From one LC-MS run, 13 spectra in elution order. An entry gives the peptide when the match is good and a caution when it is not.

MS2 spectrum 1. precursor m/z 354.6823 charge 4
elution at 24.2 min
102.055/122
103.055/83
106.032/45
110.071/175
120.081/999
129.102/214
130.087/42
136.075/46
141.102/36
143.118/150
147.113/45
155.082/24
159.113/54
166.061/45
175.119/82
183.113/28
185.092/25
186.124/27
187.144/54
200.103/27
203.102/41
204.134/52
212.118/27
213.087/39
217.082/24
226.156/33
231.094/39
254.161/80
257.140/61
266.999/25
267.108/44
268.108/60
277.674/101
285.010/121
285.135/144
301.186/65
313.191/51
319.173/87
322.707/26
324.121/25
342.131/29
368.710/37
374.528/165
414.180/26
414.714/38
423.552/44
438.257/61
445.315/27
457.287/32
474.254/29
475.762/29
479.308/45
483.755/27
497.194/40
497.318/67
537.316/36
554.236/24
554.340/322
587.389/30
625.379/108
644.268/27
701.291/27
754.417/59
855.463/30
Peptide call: no peptide assigned
Measured neutral mass: 1414.700 Da

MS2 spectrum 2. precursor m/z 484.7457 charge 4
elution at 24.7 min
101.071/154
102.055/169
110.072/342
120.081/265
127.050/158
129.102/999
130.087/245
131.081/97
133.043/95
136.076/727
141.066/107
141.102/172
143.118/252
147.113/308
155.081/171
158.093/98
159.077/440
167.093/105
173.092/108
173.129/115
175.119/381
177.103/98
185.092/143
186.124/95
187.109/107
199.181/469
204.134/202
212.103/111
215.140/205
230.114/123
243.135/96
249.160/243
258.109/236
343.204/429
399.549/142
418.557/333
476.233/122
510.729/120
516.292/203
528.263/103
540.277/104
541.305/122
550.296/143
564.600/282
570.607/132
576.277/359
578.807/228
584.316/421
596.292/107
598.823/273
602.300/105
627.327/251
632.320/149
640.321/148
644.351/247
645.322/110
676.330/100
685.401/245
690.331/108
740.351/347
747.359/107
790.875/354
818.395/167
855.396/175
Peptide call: LLETTDRPDGH[Carbamidomethyl]QNNLR
Confidence: 0.25
Could also be: LLETTDRPD[Carbamidomethyl]GHQNNLR, 0.15
The peaks do not settle the modification site.
Measured neutral mass: 1934.954 Da
Ion assignments under the best match: 101.07 [imm(Q)] | 102.06 [imm(E)] | 110.07 [imm(H)] | 158.09 [y1-NH3] | 175.12 [y1] | 199.18 [a2] | 516.29 [y4] | 570.61 [y14(3+)] | 627.33 [y5-NH3] | 632.32 [y10(2+)] | 644.35 [y5] | 740.35 [y12(2+)] | 790.88 [y13(2+)] | 855.40 [y14(2+)]

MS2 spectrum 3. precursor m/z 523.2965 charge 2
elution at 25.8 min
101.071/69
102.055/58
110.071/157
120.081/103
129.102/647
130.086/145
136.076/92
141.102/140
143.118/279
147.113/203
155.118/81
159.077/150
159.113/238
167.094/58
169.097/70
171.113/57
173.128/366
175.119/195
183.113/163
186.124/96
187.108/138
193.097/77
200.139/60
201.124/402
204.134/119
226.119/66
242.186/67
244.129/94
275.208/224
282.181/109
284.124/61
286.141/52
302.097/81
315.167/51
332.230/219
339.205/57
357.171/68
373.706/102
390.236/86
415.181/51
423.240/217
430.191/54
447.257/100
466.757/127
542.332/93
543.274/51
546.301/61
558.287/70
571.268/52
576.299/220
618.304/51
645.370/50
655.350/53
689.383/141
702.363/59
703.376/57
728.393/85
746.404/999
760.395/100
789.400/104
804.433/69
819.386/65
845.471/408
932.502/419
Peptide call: LSVGLED[Carbamidomethyl]KK
Confidence: 0.35
Could also be: LSVGLE[Carbamidomethyl]DKK, 0.25; LSVGLEDK[Carbamidomethyl]K, 0.10
The peaks do not settle the modification site.
Measured neutral mass: 1044.578 Da
Ion assignments under the best match: 102.06 [imm(E)] | 129.10 [y1-H2O] | 130.09 [y1-NH3] | 143.12 [internal GL-CO] | 147.11 [y1] | 159.11 [internal SV-CO] | 169.10 [internal SV-H2O] | 171.11 [internal GL] | 173.13 [a2] | 183.11 [b2-H2O] | 187.11 [internal SV] | 201.12 [b2] | 226.12 [internal SVG-H2O] | 244.13 [internal SVG] | 275.21 [y2] | 282.18 [b3-H2O] | 302.10 [internal ED[Carbamidomethyl]] | 339.21 [b4-H2O] | 373.71 [y6(2+)] | 415.18 [internal LED[Carbamidomethyl]] | 423.24 [y7(2+)] | 430.19 [internal ED[Carbamidomethyl]K] | 447.26 [y3] | 466.76 [y8(2+)] | 543.27 [internal LED[Carbamidomethyl]K] | 558.29 [y4-H2O] | 576.30 [y4] | 689.38 [y5] | 728.39 [y6-H2O] | 746.40 [y6] | 845.47 [y7] | 932.50 [y8]

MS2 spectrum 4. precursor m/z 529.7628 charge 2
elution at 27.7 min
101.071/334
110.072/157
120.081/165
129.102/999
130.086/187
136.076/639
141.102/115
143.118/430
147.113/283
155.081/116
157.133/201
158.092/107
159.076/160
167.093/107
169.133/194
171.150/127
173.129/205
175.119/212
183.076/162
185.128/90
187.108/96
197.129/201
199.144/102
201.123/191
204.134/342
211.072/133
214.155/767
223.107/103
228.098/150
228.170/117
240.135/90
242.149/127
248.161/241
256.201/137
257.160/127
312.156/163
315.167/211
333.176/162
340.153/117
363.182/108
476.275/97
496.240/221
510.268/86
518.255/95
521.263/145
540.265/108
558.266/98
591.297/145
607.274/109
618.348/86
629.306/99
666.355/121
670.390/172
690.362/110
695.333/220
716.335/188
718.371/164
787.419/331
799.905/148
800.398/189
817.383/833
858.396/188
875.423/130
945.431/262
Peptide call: ISYAQYE[Carbamidomethyl]K
Confidence: 0.75
Measured neutral mass: 1057.511 Da
Ion assignments: 101.07 [imm(Q)] | 129.10 [y1-H2O] | 130.09 [y1-NH3] | 136.08 [imm(Y)] | 147.11 [y1] | 173.13 [a2] | 201.12 [b2] | 315.17 [y2-H2O] | 333.18 [y2] | 496.24 [y3] | 607.27 [y4-NH3] | 695.33 [y5] | 858.40 [y6] | 945.43 [y7]

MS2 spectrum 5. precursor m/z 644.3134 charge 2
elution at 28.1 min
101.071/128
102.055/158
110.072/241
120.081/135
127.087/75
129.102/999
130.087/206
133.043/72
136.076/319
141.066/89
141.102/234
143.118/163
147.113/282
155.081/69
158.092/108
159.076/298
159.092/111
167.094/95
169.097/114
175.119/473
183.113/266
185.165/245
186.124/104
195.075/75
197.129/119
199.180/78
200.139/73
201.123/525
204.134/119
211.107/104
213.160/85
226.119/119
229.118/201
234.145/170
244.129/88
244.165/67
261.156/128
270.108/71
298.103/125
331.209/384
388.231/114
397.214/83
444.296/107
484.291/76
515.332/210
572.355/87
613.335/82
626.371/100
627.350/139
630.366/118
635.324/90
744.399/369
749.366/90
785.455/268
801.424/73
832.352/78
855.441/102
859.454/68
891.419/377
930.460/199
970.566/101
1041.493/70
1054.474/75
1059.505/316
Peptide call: EVEE[Carbamidomethyl]NDAIGVR
Confidence: 0.70
Measured neutral mass: 1286.612 Da
Ion assignments: 102.06 [a1] | 158.09 [y1-NH3] | 175.12 [y1] | 201.12 [a2] | 211.11 [b2-H2O] | 229.12 [b2] | 331.21 [y3] | 444.30 [y4] | 515.33 [y5] | 613.34 [y6-NH3] | 744.40 [y7] | 930.46 [y8] | 1041.49 [y9-H2O] | 1059.51 [y9]

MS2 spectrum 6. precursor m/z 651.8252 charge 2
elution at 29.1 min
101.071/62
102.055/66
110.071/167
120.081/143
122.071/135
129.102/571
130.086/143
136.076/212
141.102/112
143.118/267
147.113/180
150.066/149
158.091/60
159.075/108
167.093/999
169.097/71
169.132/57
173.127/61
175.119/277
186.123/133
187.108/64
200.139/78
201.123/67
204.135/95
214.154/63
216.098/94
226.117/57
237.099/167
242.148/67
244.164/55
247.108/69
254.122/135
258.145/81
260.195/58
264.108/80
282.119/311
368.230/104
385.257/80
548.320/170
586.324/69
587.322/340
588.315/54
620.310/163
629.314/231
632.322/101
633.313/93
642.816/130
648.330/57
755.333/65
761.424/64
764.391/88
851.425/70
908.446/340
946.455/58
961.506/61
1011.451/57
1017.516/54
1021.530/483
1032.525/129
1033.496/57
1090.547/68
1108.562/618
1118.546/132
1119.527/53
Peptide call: H[Carbamidomethyl]SLGSSEYPLR
Confidence: 0.50
Could also be: [Carbamidomethyl]-HSLGSSEYPLR, 0.40
The peaks do not settle the modification site.
Measured neutral mass: 1301.636 Da
Ion assignments under the best match: 102.06 [imm(E)] | 110.07 [imm(H)] | 136.08 [imm(Y)] | 158.09 [y1-NH3] | 167.09 [a1] | 173.13 [internal SL-CO] | 175.12 [y1] | 201.12 [internal SL] | 254.12 [a2] | 258.15 [internal SLG] | 264.11 [b2-H2O] | 282.12 [b2] | 368.23 [y3-NH3] | 385.26 [y3] | 548.32 [y4] | 642.82 [precursor-H2O(2+)] | 755.33 [b7] | 764.39 [y6] | 851.43 [y7] | 908.45 [y8] | 1021.53 [y9] | 1090.55 [y10-H2O] | 1108.56 [y10]

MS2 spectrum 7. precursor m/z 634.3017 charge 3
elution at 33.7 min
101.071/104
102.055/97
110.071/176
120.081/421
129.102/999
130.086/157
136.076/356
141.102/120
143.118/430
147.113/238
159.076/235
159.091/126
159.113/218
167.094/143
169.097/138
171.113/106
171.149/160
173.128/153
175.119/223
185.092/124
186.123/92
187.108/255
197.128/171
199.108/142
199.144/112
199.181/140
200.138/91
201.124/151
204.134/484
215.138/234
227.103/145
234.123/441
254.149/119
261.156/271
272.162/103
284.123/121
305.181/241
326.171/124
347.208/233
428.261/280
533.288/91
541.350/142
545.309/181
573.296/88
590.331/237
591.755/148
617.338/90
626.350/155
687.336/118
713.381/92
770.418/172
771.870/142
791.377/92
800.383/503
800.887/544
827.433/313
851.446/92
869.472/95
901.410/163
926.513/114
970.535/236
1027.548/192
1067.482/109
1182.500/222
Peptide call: no peptide assigned
Measured neutral mass: 1899.883 Da

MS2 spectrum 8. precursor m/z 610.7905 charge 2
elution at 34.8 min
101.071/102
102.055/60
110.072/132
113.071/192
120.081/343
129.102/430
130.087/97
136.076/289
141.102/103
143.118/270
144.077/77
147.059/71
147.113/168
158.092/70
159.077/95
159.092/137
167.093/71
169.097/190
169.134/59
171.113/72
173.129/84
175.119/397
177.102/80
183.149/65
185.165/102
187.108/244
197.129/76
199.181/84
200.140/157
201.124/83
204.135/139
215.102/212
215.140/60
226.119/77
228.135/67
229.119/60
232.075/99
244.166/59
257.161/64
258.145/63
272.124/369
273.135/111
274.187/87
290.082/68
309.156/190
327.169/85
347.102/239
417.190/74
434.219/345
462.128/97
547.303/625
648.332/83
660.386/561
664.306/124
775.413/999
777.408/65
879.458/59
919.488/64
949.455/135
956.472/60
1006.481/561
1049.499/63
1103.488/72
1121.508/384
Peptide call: VDGMD[Carbamidomethyl]VLC[Carbamidomethyl]VR
Confidence: 0.65
Could also be: VDGM[Carbamidomethyl]DVLC[Carbamidomethyl]VR, 0.05
The peaks do not settle the modification site.
Measured neutral mass: 1219.566 Da
Ion assignments under the best match: 158.09 [y1-NH3] | 175.12 [y1] | 187.11 [a2] | 215.10 [b2] | 257.16 [y2-NH3] | 272.12 [b3] | 274.19 [y2] | 417.19 [y3-NH3] | 434.22 [y3] | 547.30 [y4] | 949.46 [y7] | 1006.48 [y8] | 1103.49 [y9-H2O] | 1121.51 [y9]

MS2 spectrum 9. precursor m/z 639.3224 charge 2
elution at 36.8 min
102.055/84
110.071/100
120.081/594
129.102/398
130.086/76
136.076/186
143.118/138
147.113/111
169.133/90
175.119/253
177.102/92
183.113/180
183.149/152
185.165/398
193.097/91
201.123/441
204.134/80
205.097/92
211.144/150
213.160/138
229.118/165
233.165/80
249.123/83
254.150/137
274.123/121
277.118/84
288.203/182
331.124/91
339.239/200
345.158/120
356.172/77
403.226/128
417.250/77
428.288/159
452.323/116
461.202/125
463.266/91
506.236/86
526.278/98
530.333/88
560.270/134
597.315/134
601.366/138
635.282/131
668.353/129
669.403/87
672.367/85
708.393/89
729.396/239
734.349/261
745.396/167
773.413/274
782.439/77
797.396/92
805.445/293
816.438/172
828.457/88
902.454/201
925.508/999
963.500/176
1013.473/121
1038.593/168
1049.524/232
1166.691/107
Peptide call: EVFED[Carbamidomethyl]ALEIR
Confidence: 0.75
Measured neutral mass: 1276.630 Da
Ion assignments: 102.06 [a1] | 120.08 [imm(F)] | 175.12 [y1] | 201.12 [a2] | 229.12 [b2] | 288.20 [y2] | 530.33 [y4] | 601.37 [y5] | 773.41 [y6] | 902.45 [y7] | 1049.52 [y8]

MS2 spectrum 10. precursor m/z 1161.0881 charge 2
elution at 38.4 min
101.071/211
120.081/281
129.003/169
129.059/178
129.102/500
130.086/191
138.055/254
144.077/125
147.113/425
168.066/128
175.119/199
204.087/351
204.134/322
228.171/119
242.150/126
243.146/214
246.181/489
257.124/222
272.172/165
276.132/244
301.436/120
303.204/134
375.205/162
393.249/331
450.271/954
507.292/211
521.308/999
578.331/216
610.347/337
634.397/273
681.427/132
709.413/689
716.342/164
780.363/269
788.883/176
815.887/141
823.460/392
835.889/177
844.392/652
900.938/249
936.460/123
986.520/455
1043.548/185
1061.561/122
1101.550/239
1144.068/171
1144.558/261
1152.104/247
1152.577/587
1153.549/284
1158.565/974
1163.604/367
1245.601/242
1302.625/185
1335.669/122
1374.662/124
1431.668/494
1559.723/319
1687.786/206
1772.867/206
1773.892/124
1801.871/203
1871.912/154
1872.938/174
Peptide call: [Carbamidomethyl]-RPWLVNYGDSGEQQIAGFVK
Confidence: 0.25
Measured neutral mass: 2320.162 Da
Ion assignments: 101.07 [imm(Q)] | 120.08 [imm(F)] | 129.10 [y1-H2O] | 130.09 [y1-NH3] | 147.11 [y1] | 228.17 [y2-H2O] | 242.15 [internal QI] | 246.18 [y2] | 257.12 [internal QQ] | 276.13 [internal AGF] | 375.21 [internal AGFV] | 393.25 [y3] | 450.27 [y4] | 521.31 [y5] | 610.35 [b4] | 634.40 [y6] | 709.41 [b5] | 716.34 [b12(2+)] | 780.36 [b13(2+)] | 823.46 [b6] | 835.89 [b14-NH3(2+)] | 844.39 [b14(2+)] | 900.94 [b15(2+)] | 936.46 [b16(2+)] | 986.52 [b7] | 1043.55 [b8] | 1152.58 [precursor-NH3(2+)] | 1158.57 [b9] | 1163.60 [y11] | 1245.60 [b10] | 1302.63 [b11] | 1335.67 [y13] | 1431.67 [b12] | 1559.72 [b13] | 1687.79 [b14] | 1871.91 [b16]

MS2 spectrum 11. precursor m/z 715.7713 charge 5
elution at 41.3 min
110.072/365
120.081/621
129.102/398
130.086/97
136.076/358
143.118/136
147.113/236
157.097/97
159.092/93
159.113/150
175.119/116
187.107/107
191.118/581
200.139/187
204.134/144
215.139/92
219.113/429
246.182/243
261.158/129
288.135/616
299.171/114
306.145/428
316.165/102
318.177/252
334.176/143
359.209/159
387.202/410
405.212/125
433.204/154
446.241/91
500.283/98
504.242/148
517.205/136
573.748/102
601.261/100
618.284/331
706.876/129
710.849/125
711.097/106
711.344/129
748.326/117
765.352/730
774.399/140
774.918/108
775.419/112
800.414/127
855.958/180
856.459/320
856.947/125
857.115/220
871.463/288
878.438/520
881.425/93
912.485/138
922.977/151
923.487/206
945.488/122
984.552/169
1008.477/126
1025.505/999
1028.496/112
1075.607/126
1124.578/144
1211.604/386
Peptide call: QLAAAKEDYVLVAGHYPIWSIAEHGPTHC[Carbamidomethyl]LVK picked at isotope +1
Confidence: 0.60
Measured neutral mass: 3573.820 Da (M+1 peak)
Ion assignments: 110.07 [imm(H)] | 129.10 [y1-H2O] | 130.09 [y1-NH3] | 136.08 [imm(Y)] | 147.11 [y1] | 159.09 [imm(W)] | 246.18 [y2] | 405.21 [b8-H2O(2+)] | 706.88 [b14-NH3(2+)] | 774.92 [b15-H2O(2+)] | 775.42 [b15-NH3(2+)] | 856.46 [b16-H2O(2+)] | 856.95 [b16-NH3(2+)] | 922.98 [y16(2+)]

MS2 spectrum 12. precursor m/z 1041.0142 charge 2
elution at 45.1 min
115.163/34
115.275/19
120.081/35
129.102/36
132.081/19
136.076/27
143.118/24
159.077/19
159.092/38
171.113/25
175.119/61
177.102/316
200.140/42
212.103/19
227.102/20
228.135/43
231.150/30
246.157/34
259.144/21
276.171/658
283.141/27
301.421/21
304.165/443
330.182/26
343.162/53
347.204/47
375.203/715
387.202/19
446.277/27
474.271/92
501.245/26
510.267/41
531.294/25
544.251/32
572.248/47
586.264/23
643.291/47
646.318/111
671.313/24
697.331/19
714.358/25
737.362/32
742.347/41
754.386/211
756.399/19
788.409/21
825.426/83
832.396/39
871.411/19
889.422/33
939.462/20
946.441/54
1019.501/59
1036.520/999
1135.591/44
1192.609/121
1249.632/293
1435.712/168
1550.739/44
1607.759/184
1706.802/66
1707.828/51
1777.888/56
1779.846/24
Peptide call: [Carbamidomethyl]-FVAVGDWGGVPNAPFYTAR
Confidence: 0.75
Measured neutral mass: 2080.014 Da
Ion assignments: 120.08 [imm(F)] | 136.08 [imm(Y)] | 143.12 [internal VA-CO] | 159.09 [imm(W)] | 171.11 [internal VA] | 175.12 [y1] | 177.10 [a1] | 212.10 [internal PN] | 228.14 [internal AVG] | 246.16 [y2] | 276.17 [a2] | 283.14 [internal PNA] | 304.17 [b2] | 343.16 [internal AVGD] | 347.20 [y3] | 375.20 [b3] | 446.28 [a4] | 474.27 [b4] | 510.27 [y4] | 531.29 [b5] | 646.32 [b6] | 737.36 [y6-NH3] | 754.39 [y6] | 825.43 [y7] | 832.40 [b7] | 871.41 [b8-H2O] | 889.42 [b8] | 939.46 [y8] | 946.44 [b9] | 1019.50 [y9-NH3] | 1036.52 [y9] | 1135.59 [y10] | 1192.61 [y11] | 1249.63 [y12] | 1435.71 [y13] | 1550.74 [y14] | 1607.76 [y15]

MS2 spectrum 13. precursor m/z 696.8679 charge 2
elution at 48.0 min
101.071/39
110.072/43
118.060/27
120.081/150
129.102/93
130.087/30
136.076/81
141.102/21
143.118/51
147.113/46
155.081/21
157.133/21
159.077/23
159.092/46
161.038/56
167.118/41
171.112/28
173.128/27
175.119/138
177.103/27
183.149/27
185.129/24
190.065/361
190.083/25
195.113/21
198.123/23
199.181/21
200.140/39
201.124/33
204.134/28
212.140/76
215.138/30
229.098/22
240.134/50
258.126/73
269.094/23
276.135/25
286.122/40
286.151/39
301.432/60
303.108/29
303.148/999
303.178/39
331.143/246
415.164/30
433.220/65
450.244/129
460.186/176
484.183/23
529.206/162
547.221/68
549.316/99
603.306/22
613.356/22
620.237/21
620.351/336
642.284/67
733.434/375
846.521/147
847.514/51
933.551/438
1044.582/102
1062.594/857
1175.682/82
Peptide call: [Carbamidomethyl]-C[Carbamidomethyl]IESLIAVFQR
Confidence: 0.75
Measured neutral mass: 1391.721 Da
Ion assignments: 101.07 [imm(Q)] | 120.08 [imm(F)] | 143.12 [internal AV-CO] | 157.13 [internal IA-CO] | 171.11 [internal AV] | 173.13 [internal SL-CO] | 175.12 [y1] | 185.13 [internal IA] | 190.07 [a1] | 201.12 [internal SL] | 276.14 [internal FQ] | 286.15 [y2-NH3] | 303.15 [a2] | 303.18 [y2] | 331.14 [b2] | 433.22 [y3-NH3] | 450.24 [y3] | 460.19 [b3] | 529.21 [b4-H2O] | 547.22 [b4] | 549.32 [y4] | 620.35 [y5] | 733.43 [y6] | 846.52 [y7] | 933.55 [y8] | 1044.58 [y9-H2O] | 1062.59 [y9] | 1175.68 [y10]

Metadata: The sample originates from Equus caballus. Recorded for this sample: material: embryo (conceptus). Protein cleavage by trypsin. The measurements used Q Exactive HF as the mass spectrometer and HCD for fragmentation.